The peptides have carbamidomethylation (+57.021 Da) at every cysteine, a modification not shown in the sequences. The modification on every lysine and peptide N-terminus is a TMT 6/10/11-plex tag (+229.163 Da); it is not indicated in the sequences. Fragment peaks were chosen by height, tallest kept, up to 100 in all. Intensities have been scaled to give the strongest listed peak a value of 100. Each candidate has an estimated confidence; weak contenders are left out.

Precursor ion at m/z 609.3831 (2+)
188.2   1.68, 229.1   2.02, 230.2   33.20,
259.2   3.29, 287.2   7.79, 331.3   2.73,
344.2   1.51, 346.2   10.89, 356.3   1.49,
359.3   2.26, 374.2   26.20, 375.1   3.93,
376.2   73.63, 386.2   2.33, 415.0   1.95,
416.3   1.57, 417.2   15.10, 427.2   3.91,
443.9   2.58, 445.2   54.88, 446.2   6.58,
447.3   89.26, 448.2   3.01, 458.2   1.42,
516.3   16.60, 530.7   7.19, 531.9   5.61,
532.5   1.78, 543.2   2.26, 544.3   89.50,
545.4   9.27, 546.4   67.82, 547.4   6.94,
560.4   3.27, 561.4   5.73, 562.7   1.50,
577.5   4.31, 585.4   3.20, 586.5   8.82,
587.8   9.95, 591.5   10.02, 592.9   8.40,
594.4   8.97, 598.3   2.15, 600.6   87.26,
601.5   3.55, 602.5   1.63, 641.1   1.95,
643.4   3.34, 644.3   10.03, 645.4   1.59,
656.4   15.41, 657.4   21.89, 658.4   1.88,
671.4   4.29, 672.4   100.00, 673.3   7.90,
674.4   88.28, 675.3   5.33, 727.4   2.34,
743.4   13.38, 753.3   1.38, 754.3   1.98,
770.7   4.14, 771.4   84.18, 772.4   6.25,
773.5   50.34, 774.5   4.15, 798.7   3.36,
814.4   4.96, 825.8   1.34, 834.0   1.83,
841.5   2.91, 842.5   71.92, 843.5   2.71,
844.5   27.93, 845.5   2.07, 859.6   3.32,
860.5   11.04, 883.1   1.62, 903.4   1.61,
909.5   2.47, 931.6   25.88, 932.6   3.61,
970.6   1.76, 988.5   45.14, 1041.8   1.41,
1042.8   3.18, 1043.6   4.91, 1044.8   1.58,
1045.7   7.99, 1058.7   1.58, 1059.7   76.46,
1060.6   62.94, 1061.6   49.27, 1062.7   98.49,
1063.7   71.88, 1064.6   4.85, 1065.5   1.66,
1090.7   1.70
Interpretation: GSAVQVAK (prob. 99%)
Modifications: only the fixed ones
Theoretical neutral mass: 1216.7545 Da
Error: -2.4 ppm
Matched intensity: 62%
Specificity: one end was not made by the enzyme
Residues the ladder does not order: none
Explained peaks:
| m/z | ion |
|---|---|
| 259.2 | a1 |
| 287.2 | b1 |
| 346.2 | a2 |
| 359.3 | y1-NH3 |
| 374.2 | b2 |
| 375.1 | b2 isotope |
| 376.2 | y1 |
| 417.2 | a3 |
| 427.2 | b3-H2O |
| 445.2 | b3 |
| 446.2 | b3 isotope |
| 447.3 | y2 |
| 448.2 | y2 isotope |
| 516.3 | a4 |
| 544.3 | b4 |
| 545.4 | b4 isotope |
| 546.4 | y3 |
| 547.4 | y3 isotope |
| 600.6 | parent-H2O++ |
| 657.4 | y4-NH3 |
| 658.4 | y4-NH3 isotope |
| 672.4 | b5 |
| 673.3 | b5 isotope |
| 674.4 | y4 |
| 675.3 | y4 isotope |
| 771.4 | b6 |
| 772.4 | b6 isotope |
| 773.5 | y5 |
| 774.5 | y5 isotope |
| 842.5 | b7 |
| 843.5 | b7 isotope |
| 844.5 | y6 |
| 845.5 | y6 isotope |
| 931.6 | y7 |
| 932.6 | y7 isotope |

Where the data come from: Sample from Rattus norvegicus. Sample conditions: strain: Han Wistar (RjHan:WI); time: 12 weeks on diet; diet: CDAA and CSAA animals mixed in one TMT plex. Enzyme: trypsin. The fragmentation method was CID, and the measurements were made on Orbitrap Fusion Lumos. Low-resolution MS/MS; allow 0.5 m/z on fragment masses.